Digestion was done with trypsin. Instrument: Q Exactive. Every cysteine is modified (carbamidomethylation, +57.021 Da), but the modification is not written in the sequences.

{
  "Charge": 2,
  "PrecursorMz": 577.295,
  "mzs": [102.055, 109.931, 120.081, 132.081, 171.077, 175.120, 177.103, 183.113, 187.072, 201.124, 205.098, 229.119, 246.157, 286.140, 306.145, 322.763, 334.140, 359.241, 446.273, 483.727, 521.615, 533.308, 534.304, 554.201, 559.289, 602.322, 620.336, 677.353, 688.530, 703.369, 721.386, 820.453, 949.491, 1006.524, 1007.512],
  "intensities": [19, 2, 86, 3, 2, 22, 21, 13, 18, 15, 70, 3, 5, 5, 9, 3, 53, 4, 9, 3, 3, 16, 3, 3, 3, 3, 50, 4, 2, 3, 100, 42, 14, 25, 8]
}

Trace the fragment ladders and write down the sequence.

At charge 2+, a precursor m/z of 577.295 gives a neutral mass of 1152.575 Da.

y series, reading in from the C-terminus, initial value water plus a proton (19.018):
y1 175.120: +156.102 = R
y2 246.157: +71.037 = A
y3 359.241: +113.084 = L/I
y4 446.273: +87.032 = S
y5 533.308: +87.035 = S
y6 620.336: +87.028 = S
y7 721.386: +101.050 = T
y8 820.453: +99.067 = V
y9 949.491: +129.038 = E
y10 1006.524: +57.033 = G
Gap between the last y ion and the whole peptide (MH+): 147.06 = F

b series, reading in from the N-terminus, initial value a proton (1.007):
b2 205.098: +204.091 = a gap consistent with F + G
b3 334.140: +129.042 = E

Match: FGEVTSSSLAR, calculated mass 1152.578 Da. The masses do not tell L from I, so that choice is not read from the ladders.

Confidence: 99%
Identified fragments: y1 = 175.120, y2 = 246.157, y3 = 359.241, y4 = 446.273, y5 = 533.308, y6 = 620.336, y7 = 721.386, y8 = 820.453, y9 = 949.491, y10 = 1006.524, b2 = 205.098, b3 = 334.140, y6-H2O = 602.322, y7-H2O = 703.369, a2 = 177.103, a3 = 306.145, VT-H2O internal = 183.113, GE internal = 187.072, VT internal = 201.124, EV internal = 229.119, GEV internal = 286.140, imm E = 102.055, imm F = 120.081